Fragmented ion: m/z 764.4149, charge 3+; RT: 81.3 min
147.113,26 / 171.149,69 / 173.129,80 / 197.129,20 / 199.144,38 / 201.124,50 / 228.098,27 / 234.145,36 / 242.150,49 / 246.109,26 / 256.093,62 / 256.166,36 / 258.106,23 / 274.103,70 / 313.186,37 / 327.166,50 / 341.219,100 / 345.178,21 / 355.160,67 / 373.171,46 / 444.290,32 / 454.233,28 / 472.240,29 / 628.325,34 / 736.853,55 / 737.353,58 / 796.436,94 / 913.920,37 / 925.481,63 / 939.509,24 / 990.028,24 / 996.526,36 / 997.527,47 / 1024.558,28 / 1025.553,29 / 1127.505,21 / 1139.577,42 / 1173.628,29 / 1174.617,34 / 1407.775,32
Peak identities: 147.113: y1, 242.150: b3, 256.166: y5(2+), 313.186: b4, 341.219: y3, 990.028: y18(2+), 997.527: y9, 1025.553: y19(2+), 1407.775: y13
Assignment: AAVAWEAGKPLSIEEVEVAPPK - 90%
Mods: none | Theoretical neutral mass: 2290.2209 Da | Precursor error: +0.9 ppm | Explained intensity: 22% | Bond coverage: 7 of 21 | Source protein: Alcohol dehydrogenase class-3 (ADH5, Q3ZC42) | Protein positions: 10-31 | Species: Bos taurus | Measured neutral mass: 2290.223 Da

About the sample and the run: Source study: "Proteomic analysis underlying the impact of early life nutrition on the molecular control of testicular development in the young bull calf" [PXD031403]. The sample material stems from Bos taurus. Experimental condition: material: testes parenchyma. Digestion of the proteins employed trypsin. Spectra were acquired by HCD fragmentation; the instrument was Q Exactive.